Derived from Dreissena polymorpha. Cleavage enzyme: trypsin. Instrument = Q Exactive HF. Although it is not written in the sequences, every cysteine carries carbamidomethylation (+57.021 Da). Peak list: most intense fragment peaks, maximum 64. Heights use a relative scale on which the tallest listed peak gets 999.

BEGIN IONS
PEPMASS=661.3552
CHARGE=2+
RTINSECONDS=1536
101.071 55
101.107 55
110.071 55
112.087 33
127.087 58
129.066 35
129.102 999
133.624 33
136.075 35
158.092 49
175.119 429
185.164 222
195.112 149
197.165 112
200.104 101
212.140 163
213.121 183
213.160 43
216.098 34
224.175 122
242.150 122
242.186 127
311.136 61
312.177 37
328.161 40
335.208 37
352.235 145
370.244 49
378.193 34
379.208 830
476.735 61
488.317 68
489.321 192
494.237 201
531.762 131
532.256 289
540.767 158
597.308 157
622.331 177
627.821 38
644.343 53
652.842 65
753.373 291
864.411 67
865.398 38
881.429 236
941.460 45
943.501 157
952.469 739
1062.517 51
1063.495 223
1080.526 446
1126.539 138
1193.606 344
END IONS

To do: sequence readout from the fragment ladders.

Precursor record: m/z 661.3552 | charge 2+ | neutral mass 1320.696 Da.

y series, C-terminal residue first, counted from water plus a proton (19.018):
y1 175.119: +156.101 = R
y3 379.208: +204.089 = a mass that would fit F + G
y4 494.237: +115.029 = D
y5 622.331: +128.094 = K
y6 753.373: +131.042 = M
y7 881.429: +128.056 = Q
y8 952.469: +71.040 = A
y9 1080.526: +128.057 = Q
y10 1193.606: +113.080 = L/I
From the end of the y ladder to the whole peptide (MH+): 128.10 = K

b fragments, read from the N-terminus, starting with one proton (1.007):
b2 242.186: +241.179 = a mass that would fit K + L/I
b3 370.244: +128.058 = Q
b(n) 943.501: +573.257 = a stretch of undetermined residues
From the last b ion to the whole peptide (MH+, less water): 360.19 = a stretch of undetermined residues

From these steps alone: KLQAQMKD<204.089>R. Read L as L or I.

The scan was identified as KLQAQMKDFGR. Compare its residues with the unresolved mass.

204.089 = FG (calculated 204.090)
The peptide's calculated mass is 1320.697 Da.

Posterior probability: 99%
Matched peaks: immonium Q 101.071; a1 101.107; immonium R-NH3 112.087; y1-NH3 158.092; y1 175.119; int(QA) 200.104; b2-H2O 224.175; int(LQ) 242.150; b2 242.186; int(QAQ) 328.161; b3-H2O 352.235; b3 370.244; y3 379.208; y8²⁺ 476.735; y4 494.237; y9-H2O²⁺ 531.762; y9-NH3²⁺ 532.256; y9²⁺ 540.767; y10²⁺ 597.308; y5 622.331; prec-NH3²⁺ 652.842; y6 753.373; y7-NH3 864.411; y7 881.429; b8 943.501; y8 952.469; y9-H2O 1062.517; y9-NH3 1063.495; y9 1080.526; y10 1193.606